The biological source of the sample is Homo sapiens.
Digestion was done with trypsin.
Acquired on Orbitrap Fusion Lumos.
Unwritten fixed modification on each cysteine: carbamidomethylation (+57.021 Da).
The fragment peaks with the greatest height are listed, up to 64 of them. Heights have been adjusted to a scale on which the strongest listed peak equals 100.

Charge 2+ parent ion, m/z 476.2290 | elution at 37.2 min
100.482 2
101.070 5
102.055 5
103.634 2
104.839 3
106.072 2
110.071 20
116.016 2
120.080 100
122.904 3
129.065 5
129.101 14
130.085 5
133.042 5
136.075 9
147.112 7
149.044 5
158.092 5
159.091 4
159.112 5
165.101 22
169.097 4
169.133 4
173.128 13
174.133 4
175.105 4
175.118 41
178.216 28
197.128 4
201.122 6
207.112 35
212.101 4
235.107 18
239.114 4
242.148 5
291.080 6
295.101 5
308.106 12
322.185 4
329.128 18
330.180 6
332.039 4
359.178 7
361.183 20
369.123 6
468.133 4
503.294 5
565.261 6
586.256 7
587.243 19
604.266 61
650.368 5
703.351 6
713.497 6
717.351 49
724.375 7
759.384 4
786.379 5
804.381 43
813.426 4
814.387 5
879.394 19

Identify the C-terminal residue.
R, that is, arginine.

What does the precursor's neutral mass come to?
Evaluating 2 × (m/z − 1.00728) gives 950.443 Da.

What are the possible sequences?
1. FSIQDADR, probability 99%

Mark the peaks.
imm Q at 101.07 | imm F at 120.08 | y1-NH3+ at 158.09 | internal SI-CO at 173.13 | internal SI-CO 13C at 174.13 | y1+ at 175.12 | internal SI at 201.12 | a2+ at 207.11 | b2+ at 235.11 | internal IQ at 242.15 | b3-H2O+ at 330.18 | y6++ at 359.18 | y3+ at 361.18 | y5-H2O+ at 586.26 | y5-NH3+ at 587.24 | y5+ at 604.27 | y6+ at 717.35 | y7-H2O+ at 786.38 | y7+ at 804.38